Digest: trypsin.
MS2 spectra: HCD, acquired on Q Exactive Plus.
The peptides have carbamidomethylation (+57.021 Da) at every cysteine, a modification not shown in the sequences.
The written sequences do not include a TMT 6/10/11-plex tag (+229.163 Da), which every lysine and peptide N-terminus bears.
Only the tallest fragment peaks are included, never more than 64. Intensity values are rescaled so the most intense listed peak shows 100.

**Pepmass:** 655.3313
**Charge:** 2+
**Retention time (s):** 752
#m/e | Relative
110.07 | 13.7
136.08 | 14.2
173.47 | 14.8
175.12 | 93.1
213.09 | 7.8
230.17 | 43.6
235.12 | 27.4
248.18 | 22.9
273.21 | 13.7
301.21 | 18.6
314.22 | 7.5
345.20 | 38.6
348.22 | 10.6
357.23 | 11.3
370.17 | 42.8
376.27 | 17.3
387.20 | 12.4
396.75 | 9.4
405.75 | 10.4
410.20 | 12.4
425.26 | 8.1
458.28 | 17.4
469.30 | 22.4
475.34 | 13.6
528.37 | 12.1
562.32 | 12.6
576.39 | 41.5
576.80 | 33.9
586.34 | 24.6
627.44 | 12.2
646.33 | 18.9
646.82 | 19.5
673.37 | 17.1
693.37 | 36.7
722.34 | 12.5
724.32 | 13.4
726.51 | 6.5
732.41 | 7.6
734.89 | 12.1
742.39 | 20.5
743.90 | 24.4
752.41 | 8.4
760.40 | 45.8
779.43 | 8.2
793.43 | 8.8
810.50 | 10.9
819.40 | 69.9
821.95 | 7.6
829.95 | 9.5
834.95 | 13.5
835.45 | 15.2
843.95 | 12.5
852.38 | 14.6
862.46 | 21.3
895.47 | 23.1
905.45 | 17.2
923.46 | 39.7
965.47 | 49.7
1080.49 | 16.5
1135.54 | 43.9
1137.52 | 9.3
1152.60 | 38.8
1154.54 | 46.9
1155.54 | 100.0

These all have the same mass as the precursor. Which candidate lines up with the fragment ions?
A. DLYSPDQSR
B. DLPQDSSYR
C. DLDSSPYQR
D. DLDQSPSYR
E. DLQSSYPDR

Answer: E
b and y ions matched in the spectrum: 6 for A, 6 for B, 6 for C, 6 for D and 12 for E.

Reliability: 99%
Annotated peaks: immonium Y (136.08), y1 (175.12), cleaved tag (230.17), b1 (345.20), y3-NH3 (370.17), y3 (387.20), b2 (458.28), b3 (586.34), prec-H2O^2 (646.33), prec-NH3^2 (646.82), b4 (673.37), y6 (724.32), a5 (732.41), b5-H2O (742.39), b5 (760.40), y7 (852.38), a6 (895.47), b6-H2O (905.45), b6 (923.46), y8 (965.47), b8 (1135.54)